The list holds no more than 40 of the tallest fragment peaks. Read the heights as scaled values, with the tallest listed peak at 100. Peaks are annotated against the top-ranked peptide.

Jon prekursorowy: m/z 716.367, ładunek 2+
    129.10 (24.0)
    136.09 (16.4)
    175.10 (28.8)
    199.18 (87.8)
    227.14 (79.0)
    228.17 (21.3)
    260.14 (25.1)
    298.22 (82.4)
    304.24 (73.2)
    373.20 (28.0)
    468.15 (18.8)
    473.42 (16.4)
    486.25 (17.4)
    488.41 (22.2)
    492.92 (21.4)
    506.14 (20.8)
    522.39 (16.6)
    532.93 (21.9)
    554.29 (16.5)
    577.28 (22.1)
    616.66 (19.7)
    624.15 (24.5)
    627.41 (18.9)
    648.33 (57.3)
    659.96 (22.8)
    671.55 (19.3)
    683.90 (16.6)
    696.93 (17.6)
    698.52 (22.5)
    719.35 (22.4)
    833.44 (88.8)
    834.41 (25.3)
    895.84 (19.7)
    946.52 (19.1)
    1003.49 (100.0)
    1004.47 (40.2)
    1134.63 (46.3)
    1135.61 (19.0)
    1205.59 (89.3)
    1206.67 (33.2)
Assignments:
| m/z | ion |
|---|---|
| 175.10 | y1 |
| 199.18 | a2 |
| 227.14 | b2 |
| 298.22 | b3 |
| 304.24 | y2 |
| 468.15 | b5-18 |
| 486.25 | b5 |
| 506.14 | y4 |
| 577.28 | y5 |
| 648.33 | y6 |
| 659.96 | y13(2+) |
| 719.35 | y7 |
| 833.44 | y8 |
| 834.41 | y8 M+1 |
| 946.52 | y9 |
| 1003.49 | y10 |
| 1004.47 | y10 M+1 |
| 1134.63 | y11 |
| 1135.61 | y11 M+1 |
| 1205.59 | y12 |
| 1206.67 | y12 M+1 |
Possible sequences: {"LIAMGINAAASDER": "99%"}
Modifications: none
Calculated mass: 1430.7188 Da
Backbone bonds with an ion: 12 of 13
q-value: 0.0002
Taxon: Methanothrix soehngenii
Measured neutral mass: 1430.719 Da

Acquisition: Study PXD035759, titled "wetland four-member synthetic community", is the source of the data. Peptides were generated by digestion with trypsin. Run on LTQ Orbitrap Elite, fragmented with HCD. Fragments were measured at unit resolution, so match them within 0.5 m/z.